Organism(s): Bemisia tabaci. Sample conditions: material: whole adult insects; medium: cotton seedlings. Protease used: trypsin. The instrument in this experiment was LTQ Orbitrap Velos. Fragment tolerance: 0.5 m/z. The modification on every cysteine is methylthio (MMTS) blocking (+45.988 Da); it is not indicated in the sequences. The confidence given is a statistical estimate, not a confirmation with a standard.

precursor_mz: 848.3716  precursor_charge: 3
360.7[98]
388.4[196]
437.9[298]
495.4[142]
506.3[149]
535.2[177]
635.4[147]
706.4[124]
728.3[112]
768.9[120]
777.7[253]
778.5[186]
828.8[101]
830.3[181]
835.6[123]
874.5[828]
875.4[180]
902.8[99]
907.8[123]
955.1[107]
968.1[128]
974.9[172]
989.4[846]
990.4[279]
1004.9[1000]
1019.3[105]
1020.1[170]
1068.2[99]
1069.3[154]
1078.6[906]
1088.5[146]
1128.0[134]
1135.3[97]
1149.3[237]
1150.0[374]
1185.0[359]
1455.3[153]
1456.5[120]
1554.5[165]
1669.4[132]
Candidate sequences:
- (ac)-MDVFGDNFEENDVDPAAEFLAR | 99%
Modified residues: acetylation on the N-terminus | Molecular formula: C111H159N27O40S | Precursor error: -1.1 ppm | Explained intensity: 79% | Bonds covered: 11 of 21 | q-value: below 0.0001 | Source protein: Clathrin light chain (BEMITA_LOCUS5151, A0A9P0CCK0) | Position in protein: 1-22 | Taxon: Bemisia tabaci | Residues whose order the peaks leave open: M1-D2, G5-D12, P15-A16, F19-L20
Annotation: 437.9 = y8²⁺, 495.4 = y9²⁺, 506.3 = y4, 535.2 = b4, 635.4 = y5, 706.4 = y6, 728.3 = b12²⁺, 768.9 = b13-H2O²⁺, 777.7 = b13²⁺ or y7, 835.6 = b14²⁺, 874.5 = y8, 875.4 = y8 isotope, 955.1 = b17²⁺, 989.4 = y9, 990.4 = y9 isotope, 1004.9 = y18²⁺, 1019.3 = b18²⁺, 1069.3 = a9 or y19-H2O²⁺, 1078.6 = y19²⁺, 1088.5 = y10, 1128.0 = y20²⁺, 1149.3 = b20²⁺, 1185.0 = b21²⁺, 1455.3 = b12, 1456.5 = b12 isotope, 1554.5 = b13, 1669.4 = b14